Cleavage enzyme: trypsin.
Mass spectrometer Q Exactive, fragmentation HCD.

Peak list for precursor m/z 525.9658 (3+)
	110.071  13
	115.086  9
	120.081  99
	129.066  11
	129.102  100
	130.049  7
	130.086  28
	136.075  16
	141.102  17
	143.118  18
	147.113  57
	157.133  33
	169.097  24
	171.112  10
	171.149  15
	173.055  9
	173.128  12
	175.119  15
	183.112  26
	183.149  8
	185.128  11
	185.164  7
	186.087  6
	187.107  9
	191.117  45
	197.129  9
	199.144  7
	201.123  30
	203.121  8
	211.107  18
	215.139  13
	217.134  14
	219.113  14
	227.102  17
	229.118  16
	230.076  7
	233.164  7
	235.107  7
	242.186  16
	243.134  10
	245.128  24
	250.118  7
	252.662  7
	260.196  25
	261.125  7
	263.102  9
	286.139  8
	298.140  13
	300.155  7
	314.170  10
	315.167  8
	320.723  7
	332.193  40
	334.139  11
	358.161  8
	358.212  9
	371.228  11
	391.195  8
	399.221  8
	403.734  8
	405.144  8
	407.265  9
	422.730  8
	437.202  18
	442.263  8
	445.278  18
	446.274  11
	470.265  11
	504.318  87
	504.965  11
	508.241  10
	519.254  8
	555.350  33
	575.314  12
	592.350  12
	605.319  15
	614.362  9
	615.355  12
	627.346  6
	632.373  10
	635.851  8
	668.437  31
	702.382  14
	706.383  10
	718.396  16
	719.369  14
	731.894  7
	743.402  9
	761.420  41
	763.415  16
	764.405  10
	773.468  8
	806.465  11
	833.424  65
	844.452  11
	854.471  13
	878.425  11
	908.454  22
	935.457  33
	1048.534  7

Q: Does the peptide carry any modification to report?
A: Yes, this peptide has oxidation on M7.

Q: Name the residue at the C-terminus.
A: That is lysine (K).

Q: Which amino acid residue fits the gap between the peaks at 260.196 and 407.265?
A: The match is phenylalanine (F): gap 147.069, residue mass 147.068.

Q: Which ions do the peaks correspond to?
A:
- 147.113: y1 +K
- 260.196: y2 +I
- 407.265: y3 +F
- 504.318: y4 +P
- 252.662: y4++
- 632.373: y5 +Q
- 761.420: y6 +E
- 908.454: y7 +M[Oxidation]
- 242.186: b2 +LK
- 371.228: b3 +E
- 555.350: b5 +LA
- 668.437: b6 +L
- 129.102: y1-H2O
- 130.086: y1-NH3
- 615.355: y5-NH3
- 743.402: y6-H2O
- 844.452: y7-CH4SO
- 706.383: b12-H2O++
- 314.170: int(ELA)
- 358.212: int(PFI)
- 405.144: int(M[Oxidation]EQ)
- 442.263: int(KELA)
- 120.081: imm F

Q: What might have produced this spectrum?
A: {"LKELALM[Oxidation]EQPFIK": "99%"}

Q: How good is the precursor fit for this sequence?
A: m/z calculated: 525.9653. Resulting error: +0.9 ppm.

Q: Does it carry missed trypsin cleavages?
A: 1, C-terminal to K2.